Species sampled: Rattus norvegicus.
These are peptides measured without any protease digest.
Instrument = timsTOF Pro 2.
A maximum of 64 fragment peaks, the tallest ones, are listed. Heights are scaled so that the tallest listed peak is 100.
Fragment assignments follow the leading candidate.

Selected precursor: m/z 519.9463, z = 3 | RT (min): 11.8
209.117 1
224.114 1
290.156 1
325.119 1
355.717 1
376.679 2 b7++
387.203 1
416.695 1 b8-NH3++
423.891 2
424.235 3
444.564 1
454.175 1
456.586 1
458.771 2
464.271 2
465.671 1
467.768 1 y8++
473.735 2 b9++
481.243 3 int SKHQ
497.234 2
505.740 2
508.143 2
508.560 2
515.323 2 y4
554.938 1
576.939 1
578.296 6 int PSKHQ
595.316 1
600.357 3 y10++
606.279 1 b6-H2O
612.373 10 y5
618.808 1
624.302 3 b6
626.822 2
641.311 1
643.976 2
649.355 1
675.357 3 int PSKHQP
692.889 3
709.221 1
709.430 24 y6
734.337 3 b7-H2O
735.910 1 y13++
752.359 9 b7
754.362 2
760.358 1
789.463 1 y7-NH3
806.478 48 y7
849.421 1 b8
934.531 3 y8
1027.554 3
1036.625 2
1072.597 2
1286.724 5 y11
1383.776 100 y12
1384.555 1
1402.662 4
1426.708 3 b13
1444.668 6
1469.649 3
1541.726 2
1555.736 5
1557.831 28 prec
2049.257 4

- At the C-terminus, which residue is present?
  Residue: leucine or isoleucine (L/I).

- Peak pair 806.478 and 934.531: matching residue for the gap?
  The gap comes to 128.053. The residue that fits is glutamine (Q), residue mass 128.059.

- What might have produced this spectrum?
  {"SSPSKHQPPPIRNL": "firm"}

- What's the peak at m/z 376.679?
  m/z 376.679 corresponds to b7++, i.e. the first 7 residues (SSPSKHQ), charge 2+.

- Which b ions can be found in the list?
  b6, b7, b8, b9 and b13.